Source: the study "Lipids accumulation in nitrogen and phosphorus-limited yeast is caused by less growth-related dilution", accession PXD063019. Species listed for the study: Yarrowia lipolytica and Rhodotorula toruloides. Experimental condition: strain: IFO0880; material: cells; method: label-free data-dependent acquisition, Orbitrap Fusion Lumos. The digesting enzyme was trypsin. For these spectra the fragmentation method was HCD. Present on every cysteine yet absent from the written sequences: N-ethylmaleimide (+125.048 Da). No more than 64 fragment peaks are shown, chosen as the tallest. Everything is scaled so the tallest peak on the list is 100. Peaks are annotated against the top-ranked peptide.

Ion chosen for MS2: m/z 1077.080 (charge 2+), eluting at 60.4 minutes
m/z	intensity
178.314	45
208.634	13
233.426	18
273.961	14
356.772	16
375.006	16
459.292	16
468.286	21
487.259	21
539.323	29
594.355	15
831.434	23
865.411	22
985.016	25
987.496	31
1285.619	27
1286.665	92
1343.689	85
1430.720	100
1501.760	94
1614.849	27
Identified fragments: 487.26 (y5), 1286.67 (y14), 1343.69 (y15 +G), 1430.72 (y16 +S), 1501.76 (y17 +A), 1614.85 (y18 +I), 985.02 (y22 2+), 468.29 (b5), 539.32 (b6 +A)
Match: IAPVSAIASGPTTGASTAIAGSPR
Chance of being right: 90%
Alternative assignments: none
Modified residues: none; Molecular formula: C92H157N27O32; Intensity explained: 66%; Backbone bonds with an ion: 8 of 23; Organism: Rhodotorula toruloides; Observed mass: 2152.145 Da; Stretches of unproven order: I1-A2, P3-S5, P11-I19, A20-R24